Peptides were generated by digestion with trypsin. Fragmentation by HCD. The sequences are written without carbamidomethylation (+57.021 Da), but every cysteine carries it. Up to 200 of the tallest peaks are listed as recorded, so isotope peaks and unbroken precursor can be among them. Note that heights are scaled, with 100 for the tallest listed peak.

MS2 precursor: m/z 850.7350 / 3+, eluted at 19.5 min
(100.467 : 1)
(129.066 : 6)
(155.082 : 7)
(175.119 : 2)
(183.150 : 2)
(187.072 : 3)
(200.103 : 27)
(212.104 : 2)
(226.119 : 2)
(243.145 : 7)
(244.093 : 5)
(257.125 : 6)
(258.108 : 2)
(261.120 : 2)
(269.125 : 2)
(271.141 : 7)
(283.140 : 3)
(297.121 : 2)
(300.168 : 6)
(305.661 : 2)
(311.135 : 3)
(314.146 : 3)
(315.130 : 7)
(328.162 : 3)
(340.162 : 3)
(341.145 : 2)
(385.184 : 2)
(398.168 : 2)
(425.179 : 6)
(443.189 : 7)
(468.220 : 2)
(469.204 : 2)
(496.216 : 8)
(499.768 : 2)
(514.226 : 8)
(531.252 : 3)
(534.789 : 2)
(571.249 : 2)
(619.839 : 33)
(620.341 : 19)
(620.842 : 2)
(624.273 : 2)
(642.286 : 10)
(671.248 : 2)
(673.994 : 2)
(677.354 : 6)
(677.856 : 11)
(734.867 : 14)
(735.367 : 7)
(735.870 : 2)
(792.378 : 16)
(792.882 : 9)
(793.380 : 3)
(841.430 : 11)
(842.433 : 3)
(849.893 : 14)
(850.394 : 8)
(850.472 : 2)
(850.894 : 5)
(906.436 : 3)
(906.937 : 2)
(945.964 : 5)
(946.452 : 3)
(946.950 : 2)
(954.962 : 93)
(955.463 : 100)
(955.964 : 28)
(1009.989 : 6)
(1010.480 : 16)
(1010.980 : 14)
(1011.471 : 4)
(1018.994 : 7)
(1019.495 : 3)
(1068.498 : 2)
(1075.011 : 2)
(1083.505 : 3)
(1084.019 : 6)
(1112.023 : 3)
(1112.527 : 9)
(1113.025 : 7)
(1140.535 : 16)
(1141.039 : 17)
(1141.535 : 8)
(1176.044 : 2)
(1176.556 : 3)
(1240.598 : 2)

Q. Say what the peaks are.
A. y_1 at 175.119, y_11 at 841.430, y_13^2 at 534.789, y_15^2 at 619.839, y_16^2 at 677.354, y_17^2 at 734.867, y_18^2 at 792.378, y_20^2 at 906.436, y_21^2 at 954.962, y_22^2 at 1018.994, y_23^2 at 1083.505, y_24^2 at 1112.023, y_25^2 at 1140.535, y_26^2 at 1176.044, b_2 at 129.066, b_3 at 200.103, b_4 at 271.141, b_5 at 328.162, b_6 at 385.184, b_7 at 514.226, b_8 at 642.286, y_21-H2O^2 at 945.964, y_21-NH3^2 at 946.452, y_22-H2O^2 at 1009.989, y_22-NH3^2 at 1010.480, b_7-H2O at 496.216, b_8-H2O at 624.273, a_4 at 243.145, a_5 at 300.168, internal PG at 155.082, internal GE at 187.072, internal PGG at 212.104, internal QP at 226.119, internal GGE at 244.093, internal GAAG at 257.125, internal EQ at 258.108, internal PGGG at 269.125, internal GEQ-H2O at 297.121, internal GEQ at 315.130, internal PGGGA at 340.162, internal PLDDDD at 671.248, y_15^2 isotope at 620.341, y_15^2 2nd isotope at 620.842, y_17^2 isotope at 735.367, y_17^2 2nd isotope at 735.870, y_18^2 isotope at 792.882, y_18^2 2nd isotope at 793.380, y_11 isotope at 842.433, y_20^2 isotope at 906.937, y_21-NH3^2 isotope at 946.950, y_21^2 isotope at 955.463, y_21^2 2nd isotope at 955.964, y_22-NH3^2 isotope at 1010.980, y_22^2 isotope at 1019.495, y_25^2 isotope at 1141.039, y_25^2 2nd isotope at 1141.535, y_26^2 isotope at 1176.556

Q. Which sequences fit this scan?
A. {"AGAAGGEQPLDDDDGLARPGGGAAAAGGR": 0.99}

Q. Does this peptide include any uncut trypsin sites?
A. Zero.

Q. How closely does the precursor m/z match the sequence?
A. We calculate m/z 850.7358, so the error is -0.9 ppm.